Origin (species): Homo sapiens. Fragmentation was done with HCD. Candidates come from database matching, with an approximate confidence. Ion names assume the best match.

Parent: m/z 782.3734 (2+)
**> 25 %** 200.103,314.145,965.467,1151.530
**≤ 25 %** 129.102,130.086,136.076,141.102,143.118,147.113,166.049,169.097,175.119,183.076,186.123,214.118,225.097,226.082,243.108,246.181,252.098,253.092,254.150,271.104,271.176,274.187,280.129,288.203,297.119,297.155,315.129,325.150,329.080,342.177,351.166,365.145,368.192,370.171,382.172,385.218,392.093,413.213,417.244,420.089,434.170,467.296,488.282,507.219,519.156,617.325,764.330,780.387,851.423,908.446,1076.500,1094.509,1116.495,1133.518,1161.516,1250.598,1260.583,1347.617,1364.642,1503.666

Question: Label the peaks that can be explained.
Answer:
* 175.119 = y1
* 288.203 = y2
* 417.244 = y3
* 488.282 = y4
* 617.325 = y5
* 780.387 = y6
* 851.423 = y7
* 908.446 = y8
* 965.467 = y9
* 1094.509 = y10
* 1151.530 = y11
* 1250.598 = y12
* 1364.642 = y13
* 200.103 = b2
* 314.145 = b3
* 413.213 = b4
* 271.176 = y2-NH3
* 1076.500 = y10-H2O
* 1133.518 = y11-H2O
* 1347.617 = y13-NH3
* 183.076 = b2-NH3
* 297.119 = b3-NH3
* 385.218 = a4
* 186.123 = int. NV-CO
* 214.118 = int. NV
* 243.108 = int. QN
* 315.129 = int. EGGA
* 342.177 = int. QNV
* 136.076 = Y immonium

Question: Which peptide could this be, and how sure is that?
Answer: AQNVGEGGAYEAELR
P(correct): 99%

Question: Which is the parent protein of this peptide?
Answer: Integrin alpha-5 (ITGA5, P08648), residues 680 to 694.